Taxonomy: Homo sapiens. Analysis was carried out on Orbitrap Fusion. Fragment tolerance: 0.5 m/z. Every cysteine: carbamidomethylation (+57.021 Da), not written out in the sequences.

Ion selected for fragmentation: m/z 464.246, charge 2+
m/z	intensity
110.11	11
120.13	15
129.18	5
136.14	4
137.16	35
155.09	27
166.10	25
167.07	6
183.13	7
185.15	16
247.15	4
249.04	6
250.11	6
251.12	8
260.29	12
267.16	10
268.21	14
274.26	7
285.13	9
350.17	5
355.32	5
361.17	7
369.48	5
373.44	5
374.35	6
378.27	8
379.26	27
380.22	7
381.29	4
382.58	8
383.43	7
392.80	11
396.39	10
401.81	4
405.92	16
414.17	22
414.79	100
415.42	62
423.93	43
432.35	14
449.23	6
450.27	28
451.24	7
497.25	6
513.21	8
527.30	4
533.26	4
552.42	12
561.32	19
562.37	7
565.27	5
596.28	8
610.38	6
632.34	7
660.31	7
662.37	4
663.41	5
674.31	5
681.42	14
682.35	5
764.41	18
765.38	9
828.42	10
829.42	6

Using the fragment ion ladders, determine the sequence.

From precursor m/z 464.246 and charge 2+, the neutral mass comes to 926.477 Da.

y ions read from the C-terminal end; the starting point is water plus a proton (19.018):
y ion 155.09: +136.07 = a gap of unknown composition
y ion 268.21: +113.12 = L/I
y ion 415.42: +147.21 = F
y ion 552.42: +137.00 = H
y ion 681.42: +129.00 = E
y ion 828.42: +147.00 = maybe F, or M(+15.99)
Subtract the last y ion from the whole peptide (MH+): 99.06 = V

b ions: N-terminus first, starting mass one proton (1.007):
b2 247.15: +246.14 = a gap, perhaps D + M, or F + V, or M(+15.99) + V
b4 513.21: +266.06 = a gap, perhaps E + H
b5 660.31: +147.10 = F
What is left from the last b ion to MH+ less water: 249.16 = a gap of unknown composition

These steps get as far as V[147.00 Da]EHFL[136.07 Da], leaving the gaps open. Leu and Ile weigh the same, so both are written L.

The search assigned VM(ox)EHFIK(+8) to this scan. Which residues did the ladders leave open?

M(ox) weighs 147.035, for the gap of 147.00.
K(+8) weighs 136.109, for the gap of 136.07.
Whole peptide: calculated 926.478 Da, measured 926.477.

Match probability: 0.99
Fragment ions: 155.09 is y1, 268.21 is y2, 415.42 is y3, 552.42 is y4, 681.42 is y5, 828.42 is y6, 414.79 is y6^2, 247.15 is b2, 513.21 is b4, 660.31 is b5, 137.16 is y1-H2O, 250.11 is y2-H2O, 251.12 is y2-NH3, 663.41 is y5-H2O, 110.11 is imm(H), 120.13 is imm(F), 682.35 is y5+i, 829.42 is y6+i